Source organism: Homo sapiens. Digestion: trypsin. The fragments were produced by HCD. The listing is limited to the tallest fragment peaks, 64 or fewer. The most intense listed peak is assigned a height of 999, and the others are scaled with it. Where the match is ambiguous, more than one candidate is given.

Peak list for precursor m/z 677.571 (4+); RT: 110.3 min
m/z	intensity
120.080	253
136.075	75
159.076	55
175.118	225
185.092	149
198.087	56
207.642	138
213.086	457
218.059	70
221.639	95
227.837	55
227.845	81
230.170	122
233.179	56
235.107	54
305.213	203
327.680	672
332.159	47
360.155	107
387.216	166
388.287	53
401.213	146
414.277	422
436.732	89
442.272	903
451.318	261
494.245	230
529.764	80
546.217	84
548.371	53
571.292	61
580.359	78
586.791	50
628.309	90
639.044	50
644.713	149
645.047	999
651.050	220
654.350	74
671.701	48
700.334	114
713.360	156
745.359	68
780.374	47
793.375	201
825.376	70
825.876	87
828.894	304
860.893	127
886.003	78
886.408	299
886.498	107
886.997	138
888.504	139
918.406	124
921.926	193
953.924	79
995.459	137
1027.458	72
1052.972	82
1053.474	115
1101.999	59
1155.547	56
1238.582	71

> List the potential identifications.
(tmtpro)-HPDFADAC(cam)GLM(ox)NNNIEEQRR (near certain, 99%)

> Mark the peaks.
175.118: y1; 586.791: y9++; 745.359: y12++; 860.893: y14++; 918.406: y15++; 953.924: y16++; 1027.458: y17++; 442.272: b1; 221.639: b1++; 654.350: b3; 327.680: b3++; 401.213: b4++; 436.732: b5++; 494.245: b6++; 529.764: b7++; 825.376: b12++; 571.292: y4-NH3; 700.334: y5-NH3; 1155.547: y9-NH3; 713.360: y12-CH4SO++; 828.894: y14-CH4SO++; 886.408: y15-CH4SO++; 921.926: y16-CH4SO++; 995.459: y17-CH4SO++; 414.277: a1; 360.155: int(PDF); 546.217: int(PDFAD); 120.080: F immonium; 305.213: whole tag; 825.876: b12++ M+1

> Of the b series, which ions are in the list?
b1, b3, b4, b5, b6, b7 and b12.

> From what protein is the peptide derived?
Dynamin-1-like protein (DNM1L, O00429), residues 498 to 517.